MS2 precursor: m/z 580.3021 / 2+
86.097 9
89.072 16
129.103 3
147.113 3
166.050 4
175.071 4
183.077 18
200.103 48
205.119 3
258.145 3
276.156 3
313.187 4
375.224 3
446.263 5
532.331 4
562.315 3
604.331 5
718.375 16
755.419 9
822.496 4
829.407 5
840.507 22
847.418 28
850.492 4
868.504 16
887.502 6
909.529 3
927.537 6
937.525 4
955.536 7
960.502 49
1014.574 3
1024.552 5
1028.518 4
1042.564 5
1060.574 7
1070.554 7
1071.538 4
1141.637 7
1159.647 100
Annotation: {"imm(L/I)": 86.097, "y1-H2O": 129.103, "y1": 147.113, "b2-NH3": 183.077, "b2": 200.103, "y2-H2O": 258.145, "y2": 276.156, "b3": 313.187, "y3": 375.224, "y4": 446.263, "y6": 604.331, "y7": 718.375, "y8-H2O": 829.407, "y8": 847.418, "y9": 960.502, "y10-H2O": 1070.554, "y10-NH3": 1071.538}
Candidate sequences: {"AQIENSAAVEK": "99%"}
Modifications: none | Chemical formula: C48H82N14O19 | Calculated mass: 1158.5881 Da | Cleavages seen: 8 of 10 | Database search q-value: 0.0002 | From protein: Guanylate-binding protein 2 (GBP2, P32456) | Protein positions: 318-328 | Organism: Homo sapiens | Precursor neutral mass: 1158.590 Da

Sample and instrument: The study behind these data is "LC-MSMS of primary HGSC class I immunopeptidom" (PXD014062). Sampled organism(s): Homo sapiens. Recorded for this sample: material: ovarian tumor tissue; clinical group: high-grade serous ovarian carcinoma; extract: MHC class I immunoprecipitated peptides (W6/32). No enzymatic digestion preceded the measurement of these peptides. Run on Q Exactive HF.